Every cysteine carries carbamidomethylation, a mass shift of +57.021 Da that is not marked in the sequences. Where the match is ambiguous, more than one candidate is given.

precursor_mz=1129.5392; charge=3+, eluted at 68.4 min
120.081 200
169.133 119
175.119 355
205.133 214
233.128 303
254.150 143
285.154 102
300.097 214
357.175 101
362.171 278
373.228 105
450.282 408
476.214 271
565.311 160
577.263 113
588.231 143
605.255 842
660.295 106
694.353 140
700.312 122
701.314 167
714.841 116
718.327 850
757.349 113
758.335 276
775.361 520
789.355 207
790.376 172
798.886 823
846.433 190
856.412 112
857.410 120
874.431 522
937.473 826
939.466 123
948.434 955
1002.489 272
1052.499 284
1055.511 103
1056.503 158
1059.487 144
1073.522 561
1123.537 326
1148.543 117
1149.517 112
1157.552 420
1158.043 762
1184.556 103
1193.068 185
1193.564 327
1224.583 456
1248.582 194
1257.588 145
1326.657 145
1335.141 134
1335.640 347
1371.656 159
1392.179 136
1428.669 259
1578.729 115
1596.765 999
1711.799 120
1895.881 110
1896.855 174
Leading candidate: AFENELSVQAPVGFWDPAGFTADGSVEDFKR
Certainty: 90%
Mods: none
Theoretical neutral mass: 3385.5891 Da
Precursor error: +2.0 ppm
Share of listed intensity explained: 34%
Stretches of unproven order: A1-W15, P17-A18, G24-V26, F29-K30
Identified fragments: 120.081 imm. F; 175.119 y1; 254.150 int PVG; 357.175 int NEL; 450.282 y3; 565.311 y4; 694.353 y5; 714.841 y13++; 790.376 y15-NH3++; 798.886 y15++; 937.473 y8; 1052.499 y9; 1123.537 y10; 1224.583 y11; 1371.656 y12; 1428.669 y13; 1596.765 y15; 1711.799 y16

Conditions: The sample was digested using trypsin. Fragmentation type: HCD.